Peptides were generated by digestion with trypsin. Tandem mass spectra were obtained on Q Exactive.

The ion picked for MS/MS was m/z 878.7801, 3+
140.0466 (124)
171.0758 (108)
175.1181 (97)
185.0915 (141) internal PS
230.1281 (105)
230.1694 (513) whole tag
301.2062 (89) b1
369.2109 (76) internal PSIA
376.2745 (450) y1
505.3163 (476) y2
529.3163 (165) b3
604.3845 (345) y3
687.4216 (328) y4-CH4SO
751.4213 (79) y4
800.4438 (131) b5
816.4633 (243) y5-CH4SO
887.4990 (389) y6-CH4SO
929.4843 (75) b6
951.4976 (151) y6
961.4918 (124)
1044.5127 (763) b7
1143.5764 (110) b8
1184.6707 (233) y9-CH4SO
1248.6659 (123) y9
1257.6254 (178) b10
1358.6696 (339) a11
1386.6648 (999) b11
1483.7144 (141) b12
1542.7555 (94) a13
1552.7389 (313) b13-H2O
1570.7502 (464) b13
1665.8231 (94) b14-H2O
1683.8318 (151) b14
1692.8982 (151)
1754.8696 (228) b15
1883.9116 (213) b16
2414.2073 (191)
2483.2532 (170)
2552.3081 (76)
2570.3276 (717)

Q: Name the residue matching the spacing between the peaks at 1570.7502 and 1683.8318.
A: With a residue mass of 113.0841, leucine or isoleucine (L/I) matches the gap of 113.0816.

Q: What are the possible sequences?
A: [TMT6plex]-AIDRDEDVGGEPSIAEM[Oxidation]VEK[TMT6plex]
Conf.: near certain, 99%